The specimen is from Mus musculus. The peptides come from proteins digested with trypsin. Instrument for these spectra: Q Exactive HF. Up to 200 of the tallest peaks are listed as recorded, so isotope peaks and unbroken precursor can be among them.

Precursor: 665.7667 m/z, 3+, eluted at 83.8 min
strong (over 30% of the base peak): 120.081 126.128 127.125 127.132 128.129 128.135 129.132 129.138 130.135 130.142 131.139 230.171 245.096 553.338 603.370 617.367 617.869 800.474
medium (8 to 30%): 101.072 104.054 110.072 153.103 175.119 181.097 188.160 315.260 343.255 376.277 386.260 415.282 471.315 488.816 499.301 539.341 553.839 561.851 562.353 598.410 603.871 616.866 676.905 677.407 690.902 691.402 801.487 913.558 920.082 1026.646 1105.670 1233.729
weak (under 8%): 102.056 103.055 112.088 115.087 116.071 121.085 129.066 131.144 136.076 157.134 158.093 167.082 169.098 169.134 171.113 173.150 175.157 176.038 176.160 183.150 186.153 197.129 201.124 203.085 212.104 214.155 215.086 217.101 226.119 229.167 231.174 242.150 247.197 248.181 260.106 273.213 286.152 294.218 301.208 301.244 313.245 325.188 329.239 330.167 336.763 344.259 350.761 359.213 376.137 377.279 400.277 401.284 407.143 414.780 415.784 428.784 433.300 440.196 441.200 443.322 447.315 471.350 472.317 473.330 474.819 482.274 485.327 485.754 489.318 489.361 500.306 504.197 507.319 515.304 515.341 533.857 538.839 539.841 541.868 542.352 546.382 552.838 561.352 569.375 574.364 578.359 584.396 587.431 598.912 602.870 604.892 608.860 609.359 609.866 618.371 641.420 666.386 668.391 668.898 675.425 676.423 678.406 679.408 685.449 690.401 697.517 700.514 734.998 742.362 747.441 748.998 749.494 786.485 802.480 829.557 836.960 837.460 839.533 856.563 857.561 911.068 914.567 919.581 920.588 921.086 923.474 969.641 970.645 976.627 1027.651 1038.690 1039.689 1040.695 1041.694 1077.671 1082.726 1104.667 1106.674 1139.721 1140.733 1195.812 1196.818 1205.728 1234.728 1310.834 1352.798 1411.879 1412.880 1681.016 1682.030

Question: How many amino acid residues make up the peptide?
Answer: It has 13 residues.

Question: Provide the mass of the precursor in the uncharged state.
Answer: Taking the proton mass 1.00728 off the m/z and then multiplying by 3 gives 1994.278 Da.

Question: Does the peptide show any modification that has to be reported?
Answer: Yes. Mods: a TMT 6/10/11-plex tag on the N-terminus and a TMT 6/10/11-plex tag on K9.

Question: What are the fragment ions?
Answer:
- y1 +R, 175.119
- y4 +PVQ, 499.301
- y5 +K(tmt), 856.563
- y5 2+, 428.784
- y6 +I, 969.641
- y6 2+, 485.327
- y7 +L, 1082.726
- y7 2+, 541.868
- y8 +L, 1195.812
- y8 2+, 598.410
- y9 +D, 1310.834
- y10 +T, 1411.879
- b1 +(tmt)-L, 343.255
- b2 +Q, 471.315
- b3 +L, 584.396
- b4 +T, 685.449
- b5 +D, 800.474
- b6 +L, 913.558
- b7 +L, 1026.646
- b8 +I, 1139.721
- b9 2+ +K(tmt), 748.998
- y1-NH3, 158.093
- y2-NH3, 286.152
- y4-NH3, 482.274
- y5-NH3, 839.533
- a1, 315.260
- a2, 443.322
- int(PVQ), 325.188
- int(LTD), 330.167
- int(LLIK(tmt)), 697.517
- immonium Q, 101.072
- immonium R-NH3, 112.088
- tag ion, 230.171
- reporter ion, 126.128
- reporter ion, 127.125
- reporter ion, 127.132
- reporter ion, 128.129
- reporter ion, 128.135
- reporter ion, 129.132
- reporter ion, 129.138
- reporter ion, 130.135
- reporter ion, 130.142
- reporter ion, 131.139
- reporter ion, 131.144
- tag ion isotope, 231.174
- b1 isotope, 344.259
- b2 isotope, 472.317
- y4 isotope, 500.306
- y8 2+ isotope, 598.912
- b9 2+ isotope, 749.494
- y5 isotope, 857.561
- b6 isotope, 914.567
- y6 isotope, 970.645
- b7 isotope, 1027.651
- b8 isotope, 1140.733
- y8 isotope, 1196.818
- y10 isotope, 1412.880

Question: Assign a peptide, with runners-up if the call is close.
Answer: (tmt)-LQLTDLLIK(tmt)PVQR
Match confidence: secure
Also possible: none

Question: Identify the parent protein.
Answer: Triple functional domain protein (Trio, Q0KL02), residues 2091 to 2103.

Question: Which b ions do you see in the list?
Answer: b1, b2, b3, b4, b5, b6, b7, b8 and b9.